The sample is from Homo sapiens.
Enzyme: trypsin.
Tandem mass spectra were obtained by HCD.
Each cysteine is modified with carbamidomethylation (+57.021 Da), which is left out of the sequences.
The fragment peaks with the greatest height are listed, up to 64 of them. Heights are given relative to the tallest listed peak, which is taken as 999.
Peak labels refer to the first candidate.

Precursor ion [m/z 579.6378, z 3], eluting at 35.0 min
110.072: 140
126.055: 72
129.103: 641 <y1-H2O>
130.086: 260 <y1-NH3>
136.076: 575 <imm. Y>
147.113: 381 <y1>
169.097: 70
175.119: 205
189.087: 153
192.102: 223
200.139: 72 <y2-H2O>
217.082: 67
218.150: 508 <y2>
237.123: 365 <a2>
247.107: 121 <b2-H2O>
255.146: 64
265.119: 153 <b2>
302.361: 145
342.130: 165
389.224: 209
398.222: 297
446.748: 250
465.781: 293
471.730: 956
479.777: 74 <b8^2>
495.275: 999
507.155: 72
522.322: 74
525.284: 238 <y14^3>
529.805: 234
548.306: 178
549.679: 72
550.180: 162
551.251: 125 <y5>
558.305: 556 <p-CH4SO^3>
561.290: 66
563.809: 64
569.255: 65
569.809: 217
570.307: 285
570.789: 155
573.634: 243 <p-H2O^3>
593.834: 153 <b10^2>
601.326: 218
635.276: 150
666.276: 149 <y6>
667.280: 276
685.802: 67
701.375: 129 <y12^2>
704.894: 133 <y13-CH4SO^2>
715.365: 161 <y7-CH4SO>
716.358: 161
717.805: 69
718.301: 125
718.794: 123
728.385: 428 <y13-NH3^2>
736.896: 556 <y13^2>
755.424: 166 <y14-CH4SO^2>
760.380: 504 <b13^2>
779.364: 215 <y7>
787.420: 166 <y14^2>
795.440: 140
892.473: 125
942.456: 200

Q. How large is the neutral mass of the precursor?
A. In daltons, 1735.892, from (m/z − 1.00728) × 3.

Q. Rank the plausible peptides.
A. YTAKRQPILDAM[+15.9949]DAK
P(correct): 99%